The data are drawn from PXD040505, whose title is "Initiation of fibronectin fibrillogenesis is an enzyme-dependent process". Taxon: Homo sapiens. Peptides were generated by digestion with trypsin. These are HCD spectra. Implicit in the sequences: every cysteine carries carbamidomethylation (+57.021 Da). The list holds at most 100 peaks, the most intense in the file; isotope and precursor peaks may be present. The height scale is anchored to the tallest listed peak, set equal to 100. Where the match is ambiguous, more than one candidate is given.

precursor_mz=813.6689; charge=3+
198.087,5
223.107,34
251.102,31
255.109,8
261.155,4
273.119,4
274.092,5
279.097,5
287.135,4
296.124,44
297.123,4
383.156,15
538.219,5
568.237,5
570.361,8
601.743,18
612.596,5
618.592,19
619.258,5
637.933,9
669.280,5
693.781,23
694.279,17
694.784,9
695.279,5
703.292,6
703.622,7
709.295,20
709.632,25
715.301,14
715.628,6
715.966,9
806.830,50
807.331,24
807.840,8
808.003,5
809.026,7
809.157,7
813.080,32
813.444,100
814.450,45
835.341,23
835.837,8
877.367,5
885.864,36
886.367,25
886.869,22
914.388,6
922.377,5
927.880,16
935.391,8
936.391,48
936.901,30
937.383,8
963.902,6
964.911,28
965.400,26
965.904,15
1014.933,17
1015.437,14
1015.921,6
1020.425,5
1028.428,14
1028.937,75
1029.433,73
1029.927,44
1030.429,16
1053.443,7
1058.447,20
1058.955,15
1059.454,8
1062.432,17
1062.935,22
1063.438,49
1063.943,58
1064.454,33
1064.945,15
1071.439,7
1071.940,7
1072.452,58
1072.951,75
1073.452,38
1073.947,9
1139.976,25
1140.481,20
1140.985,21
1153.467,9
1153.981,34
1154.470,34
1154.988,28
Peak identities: 223.107 [int(SY-CO)], 251.102 [int(SY)], 255.109 [int(GQS-H2O)], 273.119 [int(GQS)], 279.097 [y2-NH3], 287.135 [int(TGQ)], 296.124 [y2], 383.156 [y3], 568.237 [y5], 601.743 [b10++], 669.280 [y6], 693.781 [b12++], 694.279 [b12++ M+1], 694.784 [b12++ M+2], 806.830 [b14++], 807.331 [b14++ M+1], 808.003 [precursor-NH3+++], 835.341 [b15++], 835.837 [b15++ M+1], 877.367 [b16-NH3++], 885.864 [b16++], 886.367 [b16++ M+1], 886.869 [b16++ M+2], 927.880 [b17-NH3++], 936.391 [b17++], 936.901 [b17++ M+1], 964.911 [b18++], 1020.425 [b19-NH3++], 1028.937 [b19++], 1029.433 [b19++ M+1], 1029.927 [b19++ M+2], 1030.429 [b19++ M+3], 1053.443 [y10], 1063.438 [b20-H2O++], 1063.943 [b20-H2O++ M+1], 1072.452 [b20++], 1072.951 [b20++ M+1], 1073.452 [b20++ M+2], 1073.947 [b20++ M+3], 1139.976 [y21++], 1140.481 [y21++ M+1], 1140.985 [y21++ M+2], 1153.981 [b21++]
Suggested sequence: CDNCRRPGGEPSPEGTTGQSYN (confidence 99%)
PTMs: only the fixed ones
Molecular formula: C95H147N33O39S2
Precursor mass error: -5.2 ppm
Explained intensity: 62%
Bond coverage: 11 of 21
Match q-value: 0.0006
Protein: Fibronectin (FN1, P02751)
Specificity: one end was not made by the enzyme